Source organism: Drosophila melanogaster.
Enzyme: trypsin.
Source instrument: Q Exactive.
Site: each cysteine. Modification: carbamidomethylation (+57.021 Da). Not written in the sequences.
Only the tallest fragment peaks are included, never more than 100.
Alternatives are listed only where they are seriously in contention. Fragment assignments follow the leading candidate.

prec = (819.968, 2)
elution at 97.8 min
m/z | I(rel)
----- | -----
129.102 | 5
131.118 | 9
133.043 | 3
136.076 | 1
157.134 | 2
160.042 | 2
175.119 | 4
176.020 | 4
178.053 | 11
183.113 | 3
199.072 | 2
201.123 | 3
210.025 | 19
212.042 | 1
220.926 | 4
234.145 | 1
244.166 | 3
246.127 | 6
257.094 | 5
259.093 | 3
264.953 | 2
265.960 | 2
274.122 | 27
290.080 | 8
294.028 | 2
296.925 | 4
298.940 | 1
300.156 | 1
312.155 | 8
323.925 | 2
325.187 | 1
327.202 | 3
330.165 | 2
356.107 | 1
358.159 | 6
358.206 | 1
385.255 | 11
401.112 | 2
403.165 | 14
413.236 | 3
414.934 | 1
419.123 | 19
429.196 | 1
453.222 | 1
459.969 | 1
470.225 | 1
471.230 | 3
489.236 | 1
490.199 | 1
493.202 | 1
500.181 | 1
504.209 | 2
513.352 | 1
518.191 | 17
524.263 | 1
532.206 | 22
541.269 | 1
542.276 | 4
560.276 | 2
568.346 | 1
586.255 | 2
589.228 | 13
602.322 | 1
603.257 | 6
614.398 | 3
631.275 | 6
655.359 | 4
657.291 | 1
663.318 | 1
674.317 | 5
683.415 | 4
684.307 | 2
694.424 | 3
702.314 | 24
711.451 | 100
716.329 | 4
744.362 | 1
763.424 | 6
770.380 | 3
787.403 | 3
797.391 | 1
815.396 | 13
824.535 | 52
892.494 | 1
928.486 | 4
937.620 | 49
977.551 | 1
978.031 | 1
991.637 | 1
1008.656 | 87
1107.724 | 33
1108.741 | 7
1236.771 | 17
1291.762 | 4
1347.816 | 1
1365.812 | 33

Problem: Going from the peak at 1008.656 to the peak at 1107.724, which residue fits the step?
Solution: That is a gap of 99.068, so it matches valine (V) (residue mass 99.068).

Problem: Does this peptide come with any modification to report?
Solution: No modification to report.

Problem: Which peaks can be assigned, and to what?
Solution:
Imm-C(cam): 133.043
y1: 175.119
a2: 246.127
int EE: 259.093
b2: 274.122
int CE: 290.080
int EVA: 300.156
int PTK: 327.202
int EEV: 358.159
y3: 385.255
int CEE-H2O: 401.112
b3: 403.165
int EVAI: 413.236
int CEE: 419.123
int EEVA: 429.196
a4: 504.209
y4: 513.352
int CEEV: 518.191
b4: 532.206
y5: 614.398
b5: 631.275
a6: 674.317
y12^2+: 683.415
b6-H2O: 684.307
y6-NH3: 694.424
b6: 702.314
y6: 711.451
y13^2+: 763.424
a7: 787.403
b7-H2O: 797.391
b7: 815.396
y7: 824.535
b8: 928.486
y8: 937.620
y9-NH3: 991.637
y9: 1008.656
y10: 1107.724
y11: 1236.771
y12: 1365.812

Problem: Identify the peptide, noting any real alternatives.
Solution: ICEEVAIIPTKPLR
Assignment confidence: 0.99

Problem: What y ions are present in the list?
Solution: y1, y3, y4, y5, y6, y7, y8, y9, y10, y11, y12 and y13.

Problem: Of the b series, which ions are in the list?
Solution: b2, b3, b4, b5, b6, b7 and b8.